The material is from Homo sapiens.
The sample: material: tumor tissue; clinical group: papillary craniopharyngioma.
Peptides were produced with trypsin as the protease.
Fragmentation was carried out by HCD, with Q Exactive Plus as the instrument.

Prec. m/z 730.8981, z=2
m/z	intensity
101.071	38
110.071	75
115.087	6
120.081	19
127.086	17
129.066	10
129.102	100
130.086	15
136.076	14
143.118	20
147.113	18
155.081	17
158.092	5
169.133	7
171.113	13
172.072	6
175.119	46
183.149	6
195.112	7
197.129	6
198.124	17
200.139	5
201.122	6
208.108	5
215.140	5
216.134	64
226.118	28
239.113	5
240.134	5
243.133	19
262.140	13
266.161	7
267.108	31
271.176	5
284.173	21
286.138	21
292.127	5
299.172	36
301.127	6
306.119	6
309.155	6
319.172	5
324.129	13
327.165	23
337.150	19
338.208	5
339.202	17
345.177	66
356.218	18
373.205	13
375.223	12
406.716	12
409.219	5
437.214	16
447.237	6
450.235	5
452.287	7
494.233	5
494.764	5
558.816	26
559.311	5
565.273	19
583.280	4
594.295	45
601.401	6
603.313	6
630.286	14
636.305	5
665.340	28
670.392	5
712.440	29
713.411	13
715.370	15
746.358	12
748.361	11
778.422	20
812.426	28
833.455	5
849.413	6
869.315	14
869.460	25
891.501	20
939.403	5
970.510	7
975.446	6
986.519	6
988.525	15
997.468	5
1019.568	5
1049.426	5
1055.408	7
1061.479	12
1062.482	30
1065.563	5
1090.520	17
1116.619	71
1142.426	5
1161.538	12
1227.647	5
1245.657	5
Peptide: SKEPQLIAFYHK (prob. 99%)
PTMs: none
Mass error: -0.5 ppm
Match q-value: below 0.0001
Organism: Homo sapiens
Neutral mass: 1459.782 Da
Order not fixed by the main ion series: S1-K2
Peaks accounted for:
mz,ion
129.102,y1-H2O
110.071,immonium H
1116.619,y9
345.177,b3
216.134,b2
594.295,y4
101.071,immonium Q
665.340,y5
558.816,y9^2
327.165,b3-H2O
284.173,y2
891.501,y7
778.422,y6
120.081,immonium F
147.113,y1
339.202,int(PQL)
198.124,b2-H2O
130.086,y1-NH3
136.076,immonium Y
266.161,y2-H2O
452.287,int(PQLI)
447.237,y3
1227.647,y10-H2O
1245.657,y10
1019.568,y8
670.392,int(PQLIAF)